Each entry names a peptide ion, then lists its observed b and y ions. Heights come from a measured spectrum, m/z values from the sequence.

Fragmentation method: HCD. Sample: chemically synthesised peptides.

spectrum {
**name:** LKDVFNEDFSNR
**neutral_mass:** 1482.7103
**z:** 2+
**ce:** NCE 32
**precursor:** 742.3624
mass | Relative | ion
175.119 | 10 | y1+
242.186 | 27 | b2+
289.162 | 4 | y2+
357.213 | 38 | b3+
376.194 | 10 | y3+
456.282 | 11 | b4+
514.725 | 1 | y8++
523.262 | 47 | y4+
603.350 | 4 | b5+
638.289 | 23 | y5+
685.820 | 37 | y11++
717.393 | 1 | b6+
767.332 | 19 | y6+
846.436 | 1 | b7+
881.375 | 53 | y7+
961.463 | 3 | b8+
1028.443 | 92 | y8+
1108.531 | 1 | b9+
1127.512 | 38 | y9+
1242.539 | 100 | y10+
1370.634 | 2 | y11+
}

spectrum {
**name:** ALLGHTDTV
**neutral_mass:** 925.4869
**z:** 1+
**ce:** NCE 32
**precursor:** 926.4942
mass | Relative | ion
185.128 | 20 | b2+
355.234 | 13 | b4+
492.293 | 100 | b5+
572.267 | 70 | y5+
593.341 | 59 | b6+
629.289 | 69 | y6+
708.367 | 56 | b7+
742.373 | 34 | y7+
809.415 | 36 | b8+
}

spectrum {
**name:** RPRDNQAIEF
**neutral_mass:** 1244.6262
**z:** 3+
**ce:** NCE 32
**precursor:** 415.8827
mass | Relative | ion
166.086 | 63 | y1+
254.161 | 1 | b2+
263.148 | 10 | b4++
295.129 | 1 | y2+
320.170 | 9 | b5++
384.199 | 47 | b6++
410.262 | 1 | b3+
419.718 | 100 | b7++
476.260 | 43 | b8++
525.289 | 5 | b4+
540.781 | 50 | b9++
639.332 | 1 | b5+
767.391 | 2 | b6+
838.428 | 7 | b7+
951.512 | 1 | b8+
}

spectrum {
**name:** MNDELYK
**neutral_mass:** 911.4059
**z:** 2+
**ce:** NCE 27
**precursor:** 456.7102
mass | Relative | ion
147.113 | 16 | y1+
246.091 | 10 | b2+
310.176 | 26 | y2+
361.118 | 3 | b3+
391.190 | 1 | y6++
423.260 | 12 | y3+
490.160 | 3 | b4+
552.303 | 13 | y4+
603.244 | 1 | b5+
667.330 | 42 | y5+
781.373 | 100 | y6+
}

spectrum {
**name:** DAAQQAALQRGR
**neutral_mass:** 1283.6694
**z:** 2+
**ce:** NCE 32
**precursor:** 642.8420
mass | Relative | ion
175.119 | 6 | y1+
187.071 | 15 | b2+
232.140 | 7 | y2+
258.108 | 11 | b3+
350.714 | 1 | y6++
386.167 | 8 | b4+
386.233 | 2 | y7++
388.242 | 1 | y3+
450.262 | 3 | y8++
514.226 | 3 | b5+
514.291 | 5 | y9++
516.300 | 2 | y4+
549.810 | 9 | y10++
585.329 | 100 | y11++
629.384 | 2 | y5+
656.300 | 3 | b7+
700.421 | 3 | y6+
769.384 | 1 | b8+
771.458 | 5 | y7+
899.517 | 3 | y8+
1027.576 | 1 | y9+
1053.544 | 2 | b10+
1110.565 | 2 | b11+
}